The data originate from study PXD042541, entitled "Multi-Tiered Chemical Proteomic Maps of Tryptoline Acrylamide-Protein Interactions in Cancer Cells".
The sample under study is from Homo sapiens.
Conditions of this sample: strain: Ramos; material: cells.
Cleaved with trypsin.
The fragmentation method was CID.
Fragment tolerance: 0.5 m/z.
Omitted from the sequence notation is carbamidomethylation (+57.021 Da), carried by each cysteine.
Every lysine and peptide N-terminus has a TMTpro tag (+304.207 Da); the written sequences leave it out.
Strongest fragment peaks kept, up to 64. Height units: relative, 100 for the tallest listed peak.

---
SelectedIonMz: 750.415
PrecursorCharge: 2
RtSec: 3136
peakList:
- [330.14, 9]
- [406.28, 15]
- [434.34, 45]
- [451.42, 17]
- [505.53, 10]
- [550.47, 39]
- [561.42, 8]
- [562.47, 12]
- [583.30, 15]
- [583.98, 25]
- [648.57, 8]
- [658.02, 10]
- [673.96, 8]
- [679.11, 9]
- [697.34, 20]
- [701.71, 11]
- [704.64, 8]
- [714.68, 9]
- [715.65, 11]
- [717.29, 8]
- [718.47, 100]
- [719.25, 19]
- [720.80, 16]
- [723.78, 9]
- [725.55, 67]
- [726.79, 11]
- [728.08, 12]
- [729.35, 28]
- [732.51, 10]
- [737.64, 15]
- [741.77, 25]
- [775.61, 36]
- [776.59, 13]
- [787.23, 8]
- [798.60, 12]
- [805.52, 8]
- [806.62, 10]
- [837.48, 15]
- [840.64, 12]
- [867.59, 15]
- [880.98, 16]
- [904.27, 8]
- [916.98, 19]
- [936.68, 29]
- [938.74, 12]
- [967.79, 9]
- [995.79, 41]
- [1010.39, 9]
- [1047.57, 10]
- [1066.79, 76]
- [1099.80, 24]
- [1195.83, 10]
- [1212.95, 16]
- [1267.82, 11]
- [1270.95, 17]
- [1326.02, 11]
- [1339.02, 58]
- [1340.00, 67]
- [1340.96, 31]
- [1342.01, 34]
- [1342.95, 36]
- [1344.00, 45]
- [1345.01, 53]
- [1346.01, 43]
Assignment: EAGYPNYLIR
ID confidence: confident, 99%
Modifications: only the fixed ones
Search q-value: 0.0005
Protein match: Mis18-binding protein 1 (MIS18BP1, Q6P0N0)
Location: 448-457
Species: Homo sapiens
Observed mass: 1498.815 Da
Stretches of unproven order: P5-N6
Marked peaks: 434.34 b1, 505.53 b2, 562.47 b3, 725.55 b4, 741.77 precursor-18^2, 775.61 y6, 776.59 y6 isotope, 805.52 b5-17, 936.68 b6, 938.74 y7, 995.79 y8, 1066.79 y9, 1099.80 b7, 1195.83 b8-17, 1326.02 b9